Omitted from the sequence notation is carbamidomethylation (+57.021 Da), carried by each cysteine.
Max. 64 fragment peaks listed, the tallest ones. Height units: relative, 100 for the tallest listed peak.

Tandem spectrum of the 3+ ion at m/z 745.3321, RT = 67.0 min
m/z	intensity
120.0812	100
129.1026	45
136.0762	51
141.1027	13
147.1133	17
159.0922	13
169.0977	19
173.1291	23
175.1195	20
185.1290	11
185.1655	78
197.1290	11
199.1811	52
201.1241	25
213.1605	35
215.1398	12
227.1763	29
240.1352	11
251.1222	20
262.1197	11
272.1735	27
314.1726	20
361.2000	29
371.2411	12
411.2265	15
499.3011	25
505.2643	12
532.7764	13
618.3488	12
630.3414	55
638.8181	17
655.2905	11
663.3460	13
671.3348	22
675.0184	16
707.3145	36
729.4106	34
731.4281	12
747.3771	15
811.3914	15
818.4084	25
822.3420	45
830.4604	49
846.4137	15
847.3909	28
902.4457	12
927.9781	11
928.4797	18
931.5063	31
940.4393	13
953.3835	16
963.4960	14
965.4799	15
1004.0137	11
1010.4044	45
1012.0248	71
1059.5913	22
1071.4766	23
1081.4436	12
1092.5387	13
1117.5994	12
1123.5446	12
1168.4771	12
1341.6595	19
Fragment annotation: {"175.1195": "y1 +R", "361.2000": "y2 +W", "707.3145": "y6", "822.3420": "y7 +D", "953.3835": "y8 +M", "1010.4044": "y9 +G", "1081.4436": "y10 +A", "1168.4771": "y11 +S", "747.3771": "b7", "818.4084": "b8 +A", "965.4799": "b9 +F", "120.0812": "F immonium", "159.0922": "W immonium"}
Top candidate: KDDLGFAAFTSAGMDGSSDWR (almost certain)
Modified residues: none | Chemical formula: C96H140N26O34S | Monoisotopic mass: 2232.9746 Da | Share of listed intensity explained: 25% | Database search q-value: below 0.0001 | Measured neutral mass: 2232.974 Da | Residues whose order the peaks leave open: K1-A7, G16-D19

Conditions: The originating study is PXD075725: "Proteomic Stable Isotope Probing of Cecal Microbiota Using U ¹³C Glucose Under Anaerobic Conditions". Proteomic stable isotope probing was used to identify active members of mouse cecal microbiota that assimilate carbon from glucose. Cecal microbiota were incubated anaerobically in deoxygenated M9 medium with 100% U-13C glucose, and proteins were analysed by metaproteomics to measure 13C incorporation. Experimental condition: organism: mouse cecal microbiota; treatment: 100% U-13C glucose labelling; medium: deoxygenated M9 medium with 0.3 g/L sodium thioglycolate; setting: anaerobic incubation. Cleavage enzyme: trypsin. Instrument = Orbitrap Fusion Lumos; fragmentation = HCD.